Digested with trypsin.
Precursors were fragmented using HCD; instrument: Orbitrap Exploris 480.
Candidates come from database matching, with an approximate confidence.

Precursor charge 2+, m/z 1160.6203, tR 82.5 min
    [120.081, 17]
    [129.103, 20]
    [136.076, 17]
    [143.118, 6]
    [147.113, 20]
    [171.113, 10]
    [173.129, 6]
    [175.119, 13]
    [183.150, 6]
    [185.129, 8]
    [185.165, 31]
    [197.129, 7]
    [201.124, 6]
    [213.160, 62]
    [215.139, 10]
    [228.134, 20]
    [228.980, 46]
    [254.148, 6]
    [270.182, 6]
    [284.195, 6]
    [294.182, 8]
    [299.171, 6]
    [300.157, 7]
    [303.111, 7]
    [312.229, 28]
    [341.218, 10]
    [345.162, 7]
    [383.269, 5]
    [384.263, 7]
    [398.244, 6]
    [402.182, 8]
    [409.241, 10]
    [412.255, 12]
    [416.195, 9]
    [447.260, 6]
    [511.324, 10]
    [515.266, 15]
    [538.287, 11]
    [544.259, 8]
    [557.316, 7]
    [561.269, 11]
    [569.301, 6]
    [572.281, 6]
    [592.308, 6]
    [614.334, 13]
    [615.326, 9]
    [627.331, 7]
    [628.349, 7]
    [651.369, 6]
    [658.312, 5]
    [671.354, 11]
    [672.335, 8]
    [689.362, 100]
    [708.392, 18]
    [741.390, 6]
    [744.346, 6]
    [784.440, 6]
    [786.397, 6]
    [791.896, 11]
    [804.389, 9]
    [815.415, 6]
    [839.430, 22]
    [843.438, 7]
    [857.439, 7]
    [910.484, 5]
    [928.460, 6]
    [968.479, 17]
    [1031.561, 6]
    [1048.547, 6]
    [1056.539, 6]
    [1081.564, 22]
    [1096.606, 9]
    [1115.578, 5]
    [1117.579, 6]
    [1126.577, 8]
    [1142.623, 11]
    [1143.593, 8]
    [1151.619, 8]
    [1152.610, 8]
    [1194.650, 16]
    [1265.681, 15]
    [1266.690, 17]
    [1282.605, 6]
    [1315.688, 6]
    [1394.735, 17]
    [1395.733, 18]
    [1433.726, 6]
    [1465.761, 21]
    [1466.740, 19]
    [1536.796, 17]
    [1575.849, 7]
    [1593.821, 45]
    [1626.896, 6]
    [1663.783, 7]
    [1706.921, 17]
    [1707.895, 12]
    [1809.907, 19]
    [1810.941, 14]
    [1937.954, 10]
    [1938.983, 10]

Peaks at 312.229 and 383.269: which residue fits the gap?
Difference 71.040, in line with alanine (A) (residue mass 71.037).

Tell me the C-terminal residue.
K, lysine.

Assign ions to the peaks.
y12-17^2 689.362
b2 213.160
y15 1593.821
a2 185.165
b3 312.229
y7 839.430
y9 1081.564
y13 1465.761
y1 147.113
y1-18 129.103
internal VAG 228.134
y17 1809.907
y6 708.392
y12 M+1 1395.733
y12 1394.735
y8 968.479
y16 1706.921
y11 M+1 1266.690
y14 1536.796
imm(Y) 136.076
y10 1194.650
y11 1265.681
b7 614.334
y4 538.287
internal LVAG 341.218
y19 1937.954
b6 511.324
internal VA 171.113
y3 409.241
b13 1126.577
internal AI 185.129
parent-18^2 1151.619
internal GACI 345.162
internal AGAC 303.111
internal GLE 300.157
internal LVA 284.195
internal VAGA 299.171
b9 784.440
y5 651.369
internal VA-28 143.118
b4 383.269

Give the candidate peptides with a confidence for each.
VLVAGACIGAAEAILEMGLEYVK (0.99)